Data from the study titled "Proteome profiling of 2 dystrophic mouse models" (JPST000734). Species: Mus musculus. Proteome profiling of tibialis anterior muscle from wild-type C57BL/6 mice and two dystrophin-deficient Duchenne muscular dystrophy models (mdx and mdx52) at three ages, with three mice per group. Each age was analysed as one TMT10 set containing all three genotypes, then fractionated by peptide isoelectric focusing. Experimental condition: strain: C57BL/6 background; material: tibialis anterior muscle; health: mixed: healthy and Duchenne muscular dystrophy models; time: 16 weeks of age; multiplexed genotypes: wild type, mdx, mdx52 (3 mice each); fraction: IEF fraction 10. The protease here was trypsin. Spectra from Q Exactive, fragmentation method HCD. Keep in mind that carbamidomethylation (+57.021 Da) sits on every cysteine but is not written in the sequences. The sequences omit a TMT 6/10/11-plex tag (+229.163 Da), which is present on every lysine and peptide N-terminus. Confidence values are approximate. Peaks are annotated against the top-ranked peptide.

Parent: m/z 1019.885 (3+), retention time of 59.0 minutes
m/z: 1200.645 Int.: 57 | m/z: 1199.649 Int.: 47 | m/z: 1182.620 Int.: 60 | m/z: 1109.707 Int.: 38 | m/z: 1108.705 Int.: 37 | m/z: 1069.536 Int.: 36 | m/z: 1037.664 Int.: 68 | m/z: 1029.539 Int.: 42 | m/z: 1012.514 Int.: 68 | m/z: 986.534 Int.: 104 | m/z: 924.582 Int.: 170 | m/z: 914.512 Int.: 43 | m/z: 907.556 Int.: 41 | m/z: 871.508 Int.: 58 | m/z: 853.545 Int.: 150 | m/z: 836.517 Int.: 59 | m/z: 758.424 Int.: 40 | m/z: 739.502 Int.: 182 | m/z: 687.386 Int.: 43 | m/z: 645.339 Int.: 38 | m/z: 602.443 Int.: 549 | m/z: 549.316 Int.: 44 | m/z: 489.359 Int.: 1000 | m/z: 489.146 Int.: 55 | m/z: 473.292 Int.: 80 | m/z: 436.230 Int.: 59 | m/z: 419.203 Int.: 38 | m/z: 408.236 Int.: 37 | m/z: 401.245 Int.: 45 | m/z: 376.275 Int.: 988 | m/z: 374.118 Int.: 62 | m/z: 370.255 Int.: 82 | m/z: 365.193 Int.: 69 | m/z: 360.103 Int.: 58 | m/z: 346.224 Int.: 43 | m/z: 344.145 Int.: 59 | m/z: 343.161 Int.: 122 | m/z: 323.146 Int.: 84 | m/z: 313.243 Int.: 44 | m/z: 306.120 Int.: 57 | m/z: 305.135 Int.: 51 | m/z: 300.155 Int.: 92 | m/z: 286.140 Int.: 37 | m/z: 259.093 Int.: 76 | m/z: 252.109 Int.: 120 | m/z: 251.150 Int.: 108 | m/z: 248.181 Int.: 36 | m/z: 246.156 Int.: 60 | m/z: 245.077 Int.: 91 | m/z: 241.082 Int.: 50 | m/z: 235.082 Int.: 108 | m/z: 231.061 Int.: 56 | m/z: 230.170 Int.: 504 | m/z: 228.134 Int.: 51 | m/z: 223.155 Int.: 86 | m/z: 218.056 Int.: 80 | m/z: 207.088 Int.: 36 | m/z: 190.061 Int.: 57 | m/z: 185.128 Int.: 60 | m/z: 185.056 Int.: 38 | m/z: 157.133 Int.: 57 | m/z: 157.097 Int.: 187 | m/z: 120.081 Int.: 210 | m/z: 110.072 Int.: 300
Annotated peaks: 376.275 [y1], 489.359 [y2], 602.443 [y3], 739.502 [y4], 370.255 [y4++], 853.545 [y5], 924.582 [y6], 1037.664 [y7], 1108.705 [y8], 836.517 [y5-NH3], 907.556 [y6-NH3], 157.133 [internal AL-CO], 185.128 [internal AL], 223.155 [internal HL-CO], 231.061 [internal DD], 241.082 [internal EE-H2O], 245.077 [internal DE], 251.150 [internal HL], 252.109 [internal NH], 259.093 [internal EE], 286.140 [internal DGL], 323.146 [internal ANH], 344.145 [internal LDD], 360.103 [internal DDE], 365.193 [internal NHL], 374.118 [internal DEE], 436.230 [internal LANH], 473.292 [internal DK], 489.146 [internal DDEE], 645.339 [internal DKDG], 687.386 [internal VDKD], 110.072 [Imm-H], 120.081 [Imm-F], 230.170 [tag ion], 1109.707 [y8 iso1]
Interpretation: DVDKDGLLDDEEFALANHLIK, 0.90
Modified residues: only the fixed ones; Chemical formula: C128[13C]12H224N29[15N]3O43; Intensity explained: 76%; Protein's organism: Mus musculus; Specificity: one end was not made by the enzyme; Residues whose order the peaks leave open: D1-F13